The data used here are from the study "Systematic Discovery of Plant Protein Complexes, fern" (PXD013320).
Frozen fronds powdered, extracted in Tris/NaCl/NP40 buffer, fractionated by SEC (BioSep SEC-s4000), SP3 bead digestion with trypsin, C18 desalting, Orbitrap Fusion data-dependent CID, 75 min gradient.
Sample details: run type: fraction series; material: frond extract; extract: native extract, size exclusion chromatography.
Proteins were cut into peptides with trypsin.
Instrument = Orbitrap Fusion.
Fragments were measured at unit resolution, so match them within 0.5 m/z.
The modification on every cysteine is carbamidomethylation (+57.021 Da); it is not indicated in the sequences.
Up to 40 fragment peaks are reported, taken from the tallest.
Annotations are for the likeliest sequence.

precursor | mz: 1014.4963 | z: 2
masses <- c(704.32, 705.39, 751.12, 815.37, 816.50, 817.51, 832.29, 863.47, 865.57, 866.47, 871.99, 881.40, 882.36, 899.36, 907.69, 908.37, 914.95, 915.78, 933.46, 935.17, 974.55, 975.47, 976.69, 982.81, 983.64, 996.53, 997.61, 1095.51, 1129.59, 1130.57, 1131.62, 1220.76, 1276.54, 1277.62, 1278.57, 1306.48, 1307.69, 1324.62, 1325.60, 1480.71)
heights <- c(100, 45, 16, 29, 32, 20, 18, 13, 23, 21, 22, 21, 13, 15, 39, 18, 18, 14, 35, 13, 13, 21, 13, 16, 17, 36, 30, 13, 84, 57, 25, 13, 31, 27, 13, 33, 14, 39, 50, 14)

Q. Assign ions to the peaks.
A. 704.32 = y6 | 1129.59 = y10 | 1130.57 = y10 M+1 | 705.39 = y6 M+1 | 1324.62 = b12 | 907.69 = y16 2+ | 996.53 = b9 | 933.46 = y8 | 1276.54 = y11 | 815.37 = y7-NH3 | 1277.62 = y11 M+1 | 871.99 = y15 2+ | 881.40 = b8-H2O | 832.29 = y7 | 899.36 = b8 | 1480.71 = y13 | 1095.51 = b10 | 882.36 = b8-H2O M+1

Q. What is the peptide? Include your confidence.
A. TIAFDGM[+15.9949]FPVTQPTDMIK [secure]